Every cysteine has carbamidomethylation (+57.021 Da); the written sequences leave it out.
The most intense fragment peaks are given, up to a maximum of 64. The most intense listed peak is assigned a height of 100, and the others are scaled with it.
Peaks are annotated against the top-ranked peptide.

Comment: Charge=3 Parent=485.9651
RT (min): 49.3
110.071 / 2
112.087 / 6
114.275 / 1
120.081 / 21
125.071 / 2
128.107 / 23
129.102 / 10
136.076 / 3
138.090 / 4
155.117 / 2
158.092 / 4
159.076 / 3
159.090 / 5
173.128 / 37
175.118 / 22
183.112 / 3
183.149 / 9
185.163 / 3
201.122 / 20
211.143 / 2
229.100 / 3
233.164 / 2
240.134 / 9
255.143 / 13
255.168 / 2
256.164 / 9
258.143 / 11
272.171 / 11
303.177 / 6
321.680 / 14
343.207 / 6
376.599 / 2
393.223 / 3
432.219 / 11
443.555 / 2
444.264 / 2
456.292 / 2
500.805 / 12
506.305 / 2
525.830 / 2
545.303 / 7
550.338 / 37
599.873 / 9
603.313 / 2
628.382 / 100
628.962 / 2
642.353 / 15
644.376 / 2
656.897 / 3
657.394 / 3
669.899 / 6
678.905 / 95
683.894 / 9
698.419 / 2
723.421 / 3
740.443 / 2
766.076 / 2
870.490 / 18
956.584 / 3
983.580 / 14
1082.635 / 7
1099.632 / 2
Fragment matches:
- Imm-R-NH3, 112.09
- Imm-F, 120.08
- y(1)-NH3+, 158.09
- TG internal, 159.08
- a(2)+, 173.13
- y(1)+, 175.12
- b(2)-H2O+, 183.11
- b(2)+, 201.12
- b(3)-H2O+, 240.13
- y(2)-NH3+, 255.14
- GVV internal, 256.16
- b(3)+, 258.14
- y(2)+, 272.17
- y(3)+, 343.21
- y(7)++, 444.26
- y(4)+, 456.29
- y(9)++, 550.34
- y(10)++, 599.87
- y(11)++, 628.38
- y(12)-H2O++, 669.90
- y(12)++, 678.91
- b(7)-H2O+, 698.42
- y(6)-NH3+, 723.42
- y(6)+, 740.44
- y(7)-NH3+, 870.49
- y(9)-NH3+, 1082.64
Best hit: VTGVVLFRQLAPR
Confidence: 99%
PTMs: none
Calculated monoisotopic mass: 1454.8722 Da
Measured neutral mass: 1454.873 Da

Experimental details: The sample was sourced from Homo sapiens. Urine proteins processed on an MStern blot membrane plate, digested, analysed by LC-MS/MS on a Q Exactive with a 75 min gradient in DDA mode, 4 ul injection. Recorded for this sample: material: urine; method: MStern blot, Q Exactive, 75 min gradient, DDA. Enzyme used for proteolysis: trypsin. The experiment used HCD for fragmentation.